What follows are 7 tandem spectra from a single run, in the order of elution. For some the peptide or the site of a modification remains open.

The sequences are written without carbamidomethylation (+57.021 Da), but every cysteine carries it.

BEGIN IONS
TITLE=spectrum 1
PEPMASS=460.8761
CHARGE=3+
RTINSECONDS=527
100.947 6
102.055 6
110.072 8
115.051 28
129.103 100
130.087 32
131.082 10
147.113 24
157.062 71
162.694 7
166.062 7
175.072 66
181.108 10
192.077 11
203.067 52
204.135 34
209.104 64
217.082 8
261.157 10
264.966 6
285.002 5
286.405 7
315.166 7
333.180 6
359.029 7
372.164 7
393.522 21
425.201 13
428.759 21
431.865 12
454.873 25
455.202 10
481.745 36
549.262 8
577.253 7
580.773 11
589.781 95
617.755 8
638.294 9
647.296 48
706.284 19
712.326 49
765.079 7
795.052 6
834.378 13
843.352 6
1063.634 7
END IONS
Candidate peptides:
1. SDSEKKEDEEGK (secure)
Chemical formula: C54H89N15O27
Theoretical neutral mass: 1379.6052 Da
Taxon: Homo sapiens
Labelled peaks: 102.055 [imm. E]; 129.103 [y1-H2O]; 130.087 [y1-NH3]; 147.113 [y1]; 175.072 [a2]; 203.067 [b2]; 204.135 [y2]; 217.082 [int. SE]; 315.166 [y3-H2O]; 333.180 [y3]; 393.522 [y10³⁺]; 431.865 [y11³⁺]; 454.873 [precursor-H2O³⁺]; 455.202 [precursor-NH3³⁺]; 481.745 [y8²⁺]; 577.253 [y5]; 580.773 [y10-H2O²⁺]; 589.781 [y10²⁺]; 617.755 [b11²⁺]; 638.294 [y11-H2O²⁺]; 647.296 [y11²⁺]; 706.284 [y6]; 834.378 [y7]

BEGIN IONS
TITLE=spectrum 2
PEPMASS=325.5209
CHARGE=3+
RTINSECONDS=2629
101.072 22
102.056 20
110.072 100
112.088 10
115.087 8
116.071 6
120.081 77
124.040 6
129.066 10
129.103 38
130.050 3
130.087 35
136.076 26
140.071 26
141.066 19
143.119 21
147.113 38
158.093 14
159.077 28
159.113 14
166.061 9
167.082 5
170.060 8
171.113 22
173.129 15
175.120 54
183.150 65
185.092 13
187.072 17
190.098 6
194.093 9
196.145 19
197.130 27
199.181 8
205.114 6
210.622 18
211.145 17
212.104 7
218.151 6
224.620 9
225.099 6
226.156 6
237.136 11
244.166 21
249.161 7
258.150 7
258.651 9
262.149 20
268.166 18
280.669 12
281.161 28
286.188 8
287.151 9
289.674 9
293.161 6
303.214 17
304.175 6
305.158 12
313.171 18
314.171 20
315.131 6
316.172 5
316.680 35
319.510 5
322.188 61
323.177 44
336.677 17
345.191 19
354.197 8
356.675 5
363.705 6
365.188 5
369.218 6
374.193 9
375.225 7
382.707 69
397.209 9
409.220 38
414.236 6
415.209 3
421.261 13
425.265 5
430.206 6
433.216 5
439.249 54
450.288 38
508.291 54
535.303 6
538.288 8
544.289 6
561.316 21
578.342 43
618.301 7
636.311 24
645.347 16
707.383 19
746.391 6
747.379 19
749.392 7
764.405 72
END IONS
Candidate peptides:
1. PLGEQFRK (secure)
Chemical formula: C44H71N13O12
Theoretical neutral mass: 973.5345 Da
Taxon: Homo sapiens
Labelled peaks: 101.072 [imm. Q]; 102.056 [imm. E]; 112.088 [imm. R-NH3]; 120.081 [imm. F]; 129.103 [y1-H2O]; 130.087 [y1-NH3]; 147.113 [y1]; 183.150 [a2]; 211.145 [b2]; 268.166 [b3]; 281.161 [y4-NH3²⁺]; 286.188 [y2-NH3]; 289.674 [y4²⁺]; 303.214 [y2]; 315.131 [int. GEQ]; 345.191 [y5-H2O²⁺]; 354.197 [y5²⁺]; 374.193 [y6-NH3²⁺]; 382.707 [y6²⁺]; 397.209 [b4]; 439.249 [y7²⁺]; 450.288 [y3]; 561.316 [y4-NH3]; 578.342 [y4]; 707.383 [y5]; 746.391 [y6-H2O]; 747.379 [y6-NH3]; 764.405 [y6]

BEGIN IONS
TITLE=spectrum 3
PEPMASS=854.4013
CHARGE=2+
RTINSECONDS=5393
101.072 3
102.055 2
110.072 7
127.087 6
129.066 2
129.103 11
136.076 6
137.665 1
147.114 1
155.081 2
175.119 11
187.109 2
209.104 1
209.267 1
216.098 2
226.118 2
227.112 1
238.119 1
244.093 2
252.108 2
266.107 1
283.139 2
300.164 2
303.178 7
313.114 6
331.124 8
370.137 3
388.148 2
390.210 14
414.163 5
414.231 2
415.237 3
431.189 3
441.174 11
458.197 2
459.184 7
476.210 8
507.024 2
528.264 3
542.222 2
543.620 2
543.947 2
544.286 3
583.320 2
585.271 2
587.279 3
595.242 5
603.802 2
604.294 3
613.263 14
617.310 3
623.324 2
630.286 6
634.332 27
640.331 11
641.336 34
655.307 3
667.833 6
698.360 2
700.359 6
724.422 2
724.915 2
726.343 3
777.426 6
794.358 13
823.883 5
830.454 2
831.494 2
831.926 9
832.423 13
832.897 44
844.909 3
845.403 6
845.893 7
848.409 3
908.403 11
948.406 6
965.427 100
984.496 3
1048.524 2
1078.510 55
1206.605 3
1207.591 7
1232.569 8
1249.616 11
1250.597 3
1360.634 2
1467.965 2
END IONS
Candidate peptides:
1. AGSDGAK[+43.0058]IGNCPFSQR (secure)
Chemical formula: C69H110N24O25S
Theoretical neutral mass: 1706.7795 Da
Taxon: Homo sapiens
Labelled peaks: 101.072 [a2]; 129.066 [b2]; 175.119 [y1]; 216.098 [b3]; 244.093 [int. DGA]; 300.164 [int. GAK[+43.0058]]; 303.178 [y2]; 313.114 [b4-H2O]; 331.124 [b4]; 370.137 [b5-H2O]; 388.148 [b5]; 390.210 [y3]; 431.189 [a6]; 441.174 [b6-H2O]; 459.184 [b6]; 613.263 [b7-NH3]; 617.310 [y5-NH3]; 630.286 [b7]; 634.332 [y5]; 726.343 [b8-NH3]; 794.358 [y6]; 845.893 [precursor-NH3²⁺]; 908.403 [y7]; 948.406 [y8-NH3]; 965.427 [y8]; 1078.510 [y9]; 1249.616 [y10]; 1360.634 [y12-NH3]

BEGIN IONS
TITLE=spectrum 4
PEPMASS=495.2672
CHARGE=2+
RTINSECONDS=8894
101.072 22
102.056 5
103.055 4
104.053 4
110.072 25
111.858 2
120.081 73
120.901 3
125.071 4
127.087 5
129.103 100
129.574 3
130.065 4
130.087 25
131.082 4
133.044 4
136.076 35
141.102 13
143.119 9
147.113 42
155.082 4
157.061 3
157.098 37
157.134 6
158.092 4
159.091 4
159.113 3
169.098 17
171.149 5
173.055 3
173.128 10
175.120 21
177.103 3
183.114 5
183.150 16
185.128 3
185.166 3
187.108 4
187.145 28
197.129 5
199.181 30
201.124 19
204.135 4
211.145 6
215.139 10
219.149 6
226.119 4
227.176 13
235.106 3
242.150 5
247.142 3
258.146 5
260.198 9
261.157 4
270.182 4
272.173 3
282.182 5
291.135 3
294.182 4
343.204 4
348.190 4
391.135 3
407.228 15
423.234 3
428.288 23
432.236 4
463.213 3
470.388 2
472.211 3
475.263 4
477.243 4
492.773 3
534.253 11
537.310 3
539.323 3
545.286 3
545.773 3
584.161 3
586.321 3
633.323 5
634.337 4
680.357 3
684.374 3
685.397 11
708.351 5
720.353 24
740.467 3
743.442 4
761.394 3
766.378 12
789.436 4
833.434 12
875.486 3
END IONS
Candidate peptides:
1. [+43.0058]-ILSVADSNK (secure)
Chemical formula: C41H72N12O16
Theoretical neutral mass: 988.5189 Da
Taxon: Homo sapiens
Labelled peaks: 129.103 [a1]; 130.087 [y1-NH3]; 147.113 [y1]; 157.098 [b1]; 258.146 [int. SVA]; 261.157 [y2]; 270.182 [b2]; 348.190 [y3]; 463.213 [y4]; 534.253 [y5]; 633.323 [y6]; 720.353 [y7]; 833.434 [y8]

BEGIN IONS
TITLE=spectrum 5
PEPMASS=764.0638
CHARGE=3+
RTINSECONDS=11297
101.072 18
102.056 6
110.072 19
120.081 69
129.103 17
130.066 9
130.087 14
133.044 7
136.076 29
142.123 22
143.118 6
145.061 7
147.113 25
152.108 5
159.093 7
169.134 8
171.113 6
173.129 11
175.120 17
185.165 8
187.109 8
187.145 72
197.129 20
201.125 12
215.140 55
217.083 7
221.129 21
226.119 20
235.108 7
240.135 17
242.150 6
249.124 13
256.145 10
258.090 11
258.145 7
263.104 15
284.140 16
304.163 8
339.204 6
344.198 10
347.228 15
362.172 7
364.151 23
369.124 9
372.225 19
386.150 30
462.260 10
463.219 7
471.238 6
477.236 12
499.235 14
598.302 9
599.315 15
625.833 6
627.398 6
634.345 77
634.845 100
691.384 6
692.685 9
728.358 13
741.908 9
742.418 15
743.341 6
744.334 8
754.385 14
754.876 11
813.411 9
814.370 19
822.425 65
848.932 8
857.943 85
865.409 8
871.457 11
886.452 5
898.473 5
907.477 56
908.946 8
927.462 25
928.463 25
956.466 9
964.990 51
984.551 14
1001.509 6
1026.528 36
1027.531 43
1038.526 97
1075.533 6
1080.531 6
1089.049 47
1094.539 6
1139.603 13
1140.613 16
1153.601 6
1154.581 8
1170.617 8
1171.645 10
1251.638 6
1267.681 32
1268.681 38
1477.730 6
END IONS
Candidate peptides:
1. ITFDVAPSRLDFTVEHDSLK (secure)
Chemical formula: C103H160N26O33
Theoretical neutral mass: 2289.1641 Da
Labelled peaks: 102.056 [imm. E]; 110.072 [imm. H]; 120.081 [imm. F]; 129.103 [y1-H2O]; 130.087 [y1-NH3]; 143.118 [int. VA-CO]; 147.113 [y1]; 171.113 [int. VA]; 173.129 [int. TV-CO]; 187.145 [a2]; 197.129 [b2-H2O]; 201.125 [int. TV]; 215.140 [b2]; 221.129 [int. TF-CO]; 235.108 [int. FD-CO]; 249.124 [int. TF]; 263.104 [int. FD]; 344.198 [b3-H2O]; 347.228 [y3]; 362.172 [int. FDV]; 364.151 [int. TFD]; 462.260 [y4]; 463.219 [int. TFDV]; 477.236 [b4]; 599.315 [y5]; 692.685 [y18³⁺]; 728.358 [y6]; 813.411 [b8-H2O]; 822.425 [y14²⁺]; 848.932 [y15-H2O²⁺]; 857.943 [y15²⁺]; 898.473 [y16-H2O²⁺]; 907.477 [y16²⁺]; 964.990 [y17²⁺]; 1038.526 [y18²⁺]; 1080.531 [y19-NH3²⁺]; 1089.049 [y19²⁺]

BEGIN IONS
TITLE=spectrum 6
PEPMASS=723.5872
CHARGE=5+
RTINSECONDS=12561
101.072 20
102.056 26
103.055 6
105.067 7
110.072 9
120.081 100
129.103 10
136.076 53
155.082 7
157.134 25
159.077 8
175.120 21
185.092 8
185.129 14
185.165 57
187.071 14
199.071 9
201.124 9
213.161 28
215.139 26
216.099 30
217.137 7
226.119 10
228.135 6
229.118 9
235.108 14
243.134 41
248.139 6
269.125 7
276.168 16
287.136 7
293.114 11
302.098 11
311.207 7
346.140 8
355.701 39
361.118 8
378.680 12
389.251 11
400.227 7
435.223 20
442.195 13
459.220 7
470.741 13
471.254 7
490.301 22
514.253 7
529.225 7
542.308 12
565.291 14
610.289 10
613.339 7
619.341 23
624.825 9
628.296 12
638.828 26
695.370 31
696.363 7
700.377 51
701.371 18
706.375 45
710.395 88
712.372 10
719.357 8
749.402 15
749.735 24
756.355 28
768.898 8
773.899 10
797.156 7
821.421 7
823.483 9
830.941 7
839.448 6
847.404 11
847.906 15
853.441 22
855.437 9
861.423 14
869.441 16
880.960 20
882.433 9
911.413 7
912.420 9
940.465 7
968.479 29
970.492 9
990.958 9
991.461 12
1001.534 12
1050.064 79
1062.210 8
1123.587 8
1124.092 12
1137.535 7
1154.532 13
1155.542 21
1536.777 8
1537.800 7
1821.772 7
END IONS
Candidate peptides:
1. VIPSQESVQLASQFPGAITLTHSGGHFIPAAAPQR at M+1 (favoured)
Labelled peaks: 101.072 [imm. Q]; 102.056 [imm. E]; 110.072 [imm. H]; 120.081 [imm. F]; 175.120 [y1]; 185.165 [a2]; 213.161 [b2]; 226.119 [int. PGA]; 269.125 [int. ASQ-H2O]; 287.136 [int. ASQ]; 355.701 [y7²⁺]; 400.227 [y3]; 442.195 [int. PSQE]; 529.225 [int. PSQES]; 542.308 [y5]; 613.339 [y6]; 628.296 [int. PSQESV]; 700.377 [y21³⁺]; 710.395 [y7]; 749.402 [y22³⁺]; 749.735 [y22³⁺+i]; 773.899 [y15²⁺]; 823.483 [y8]; 880.960 [y17²⁺]; 1001.534 [y20²⁺]; 1050.064 [y21²⁺]; 1123.587 [y22²⁺]; 1124.092 [y22²⁺+i]

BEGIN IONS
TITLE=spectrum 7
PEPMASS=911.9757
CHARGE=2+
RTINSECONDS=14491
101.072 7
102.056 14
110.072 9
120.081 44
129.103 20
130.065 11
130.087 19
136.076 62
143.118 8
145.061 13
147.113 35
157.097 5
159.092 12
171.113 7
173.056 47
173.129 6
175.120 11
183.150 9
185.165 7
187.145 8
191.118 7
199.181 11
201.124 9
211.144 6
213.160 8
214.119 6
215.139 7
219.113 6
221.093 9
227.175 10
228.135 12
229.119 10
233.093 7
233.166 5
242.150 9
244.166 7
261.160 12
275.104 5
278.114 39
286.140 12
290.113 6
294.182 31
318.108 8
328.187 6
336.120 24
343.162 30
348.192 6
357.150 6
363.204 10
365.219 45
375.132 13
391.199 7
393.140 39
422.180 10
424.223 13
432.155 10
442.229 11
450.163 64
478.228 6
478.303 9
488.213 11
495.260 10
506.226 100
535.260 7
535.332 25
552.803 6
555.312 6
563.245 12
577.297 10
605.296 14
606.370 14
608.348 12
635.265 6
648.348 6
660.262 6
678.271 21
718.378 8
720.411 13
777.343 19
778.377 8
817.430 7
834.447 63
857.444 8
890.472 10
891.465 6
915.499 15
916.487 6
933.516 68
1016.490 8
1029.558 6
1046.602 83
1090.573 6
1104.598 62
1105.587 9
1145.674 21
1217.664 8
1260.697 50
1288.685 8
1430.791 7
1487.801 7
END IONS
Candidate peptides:
1. [+43.0058]-EYGGLDVLVNNAGIAFK (secure)
Chemical formula: C82H127N21O26
Theoretical neutral mass: 1821.9261 Da
Taxon: Homo sapiens
Labelled peaks: 102.056 [imm. E]; 120.081 [imm. F]; 129.103 [y1-H2O]; 130.087 [y1-NH3]; 136.076 [imm. Y]; 143.118 [int. GL-CO]; 145.061 [a1]; 147.113 [y1]; 171.113 [int. GL]; 173.056 [b1]; 185.165 [int. VL-CO]; 191.118 [int. AF-CO]; 201.124 [int. LD-CO]; 213.160 [int. VL]; 214.119 [int. VN]; 219.113 [int. AF]; 221.093 [int. YG]; 228.135 [int. GGL]; 229.119 [int. LD]; 242.150 [int. AGI]; 278.114 [int. YGG]; 286.140 [int. GLD]; 294.182 [y2]; 318.108 [b2-H2O]; 328.187 [int. LDV]; 336.120 [b2]; 343.162 [int. GGLD]; 348.192 [y3-NH3]; 357.150 [int. NNAG]; 365.219 [y3]; 375.132 [b3-H2O]; 391.199 [int. YGGL]; 393.140 [b3]; 432.155 [b4-H2O]; 450.163 [b4]; 478.303 [y4]; 563.245 [b5]; 660.262 [b6-H2O]; 678.271 [b6]; 720.411 [y7]; 777.343 [b7]; 817.430 [y8-NH3]; 834.447 [y8]; 916.487 [y9-NH3]; 933.516 [y9]; 1046.602 [y10]; 1145.674 [y11]; 1260.697 [y12]; 1430.791 [y14]

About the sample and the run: Organism: Homo sapiens. The sample: material: cell line; strain: IGROV1. The protease used was trypsin. The fragmentation method was HCD.